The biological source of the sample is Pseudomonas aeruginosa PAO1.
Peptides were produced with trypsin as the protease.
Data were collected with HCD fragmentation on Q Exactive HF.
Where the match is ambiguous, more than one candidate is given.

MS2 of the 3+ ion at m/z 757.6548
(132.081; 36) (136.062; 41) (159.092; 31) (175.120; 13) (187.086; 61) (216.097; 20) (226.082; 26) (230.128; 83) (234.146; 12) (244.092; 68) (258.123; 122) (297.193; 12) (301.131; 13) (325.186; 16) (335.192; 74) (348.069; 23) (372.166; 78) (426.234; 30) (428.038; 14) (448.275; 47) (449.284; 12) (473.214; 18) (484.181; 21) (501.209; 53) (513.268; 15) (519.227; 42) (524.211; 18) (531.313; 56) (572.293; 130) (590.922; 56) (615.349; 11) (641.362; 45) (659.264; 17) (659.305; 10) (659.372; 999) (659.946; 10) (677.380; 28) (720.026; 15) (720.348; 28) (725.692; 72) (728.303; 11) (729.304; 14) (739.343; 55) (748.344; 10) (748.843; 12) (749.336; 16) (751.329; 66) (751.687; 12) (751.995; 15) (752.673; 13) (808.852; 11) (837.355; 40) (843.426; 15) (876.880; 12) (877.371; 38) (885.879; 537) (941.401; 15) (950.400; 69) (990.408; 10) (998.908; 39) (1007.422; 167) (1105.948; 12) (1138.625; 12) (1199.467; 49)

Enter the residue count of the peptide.
20 residues long.

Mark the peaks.
159.092,imm. W
175.120,y1
216.097,internal NE-28
226.082,internal NE-18
230.128,a2
244.092,internal NE
258.123,b2
301.131,internal WN
372.166,b3
473.214,a4
484.181,b4-17
501.209,b4
572.293,y5
751.329,y13(2+)
837.355,y15(2+)
843.426,y7
876.880,y16-18(2+)
877.371,y16-17(2+)
885.879,y16(2+)
941.401,y17-18(2+)
950.400,y17(2+)
998.908,y18-17(2+)
1007.422,y18(2+)
1199.467,b11

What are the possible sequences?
{"AWNEPGDNSNNNDRDPWGGR": "99%"}

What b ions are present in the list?
b2, b3, b4 and b11.